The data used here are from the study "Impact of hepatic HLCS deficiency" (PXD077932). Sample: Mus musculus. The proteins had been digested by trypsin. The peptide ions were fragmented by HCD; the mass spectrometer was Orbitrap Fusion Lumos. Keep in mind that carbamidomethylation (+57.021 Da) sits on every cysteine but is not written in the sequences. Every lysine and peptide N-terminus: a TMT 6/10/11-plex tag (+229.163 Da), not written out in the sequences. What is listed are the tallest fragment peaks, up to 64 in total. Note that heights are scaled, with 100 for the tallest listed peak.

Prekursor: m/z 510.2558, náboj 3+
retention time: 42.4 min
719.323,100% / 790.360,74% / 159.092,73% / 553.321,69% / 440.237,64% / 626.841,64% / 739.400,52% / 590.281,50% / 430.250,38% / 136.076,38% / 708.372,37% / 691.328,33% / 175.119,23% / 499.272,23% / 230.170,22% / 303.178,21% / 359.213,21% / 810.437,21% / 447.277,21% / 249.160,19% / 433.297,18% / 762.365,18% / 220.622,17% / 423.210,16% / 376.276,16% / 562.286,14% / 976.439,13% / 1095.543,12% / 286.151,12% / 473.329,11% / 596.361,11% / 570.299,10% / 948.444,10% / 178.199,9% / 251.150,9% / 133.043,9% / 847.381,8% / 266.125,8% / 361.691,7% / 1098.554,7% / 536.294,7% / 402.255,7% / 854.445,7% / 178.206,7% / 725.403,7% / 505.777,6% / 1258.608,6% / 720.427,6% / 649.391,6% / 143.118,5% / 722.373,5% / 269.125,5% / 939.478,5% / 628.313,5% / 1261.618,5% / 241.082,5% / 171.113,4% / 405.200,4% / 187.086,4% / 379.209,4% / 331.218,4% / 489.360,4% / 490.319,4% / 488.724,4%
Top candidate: EACEAWLHQR [0.99]
Elemental formula: C63[13C]4H102N19[15N]O19S
Mass error: +0.0 ppm
Cleavages seen: 9 of 9
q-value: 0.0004
Protein match: Complement C1r subcomponent-like protein (C1rl, Q3UZ09)
Precursor neutral mass: 1527.746 Da
Residues the ladder does not order: none
Assignments:
m/z 719.323: b4
m/z 790.360: b5
m/z 159.092: imm(W)
m/z 553.321: y4
m/z 440.237: y3
m/z 739.400: y5
m/z 590.281: b3
m/z 430.250: b2
m/z 691.328: a4
m/z 175.119: y1
m/z 230.170: cleaved tag
m/z 303.178: y2
m/z 359.213: b1
m/z 810.437: y6
m/z 762.365: a5
m/z 220.622: y3^2
m/z 423.210: y3-17
m/z 562.286: a3
m/z 976.439: b6
m/z 286.151: y2-17
m/z 948.444: a6
m/z 251.150: LH internal
m/z 133.043: imm(C(cam))
m/z 266.125: HQ internal
m/z 361.691: y5-17^2
m/z 536.294: y4-17
m/z 402.255: a2
m/z 722.373: y5-17
m/z 939.478: y7
m/z 379.209: LHQ internal
m/z 331.218: a1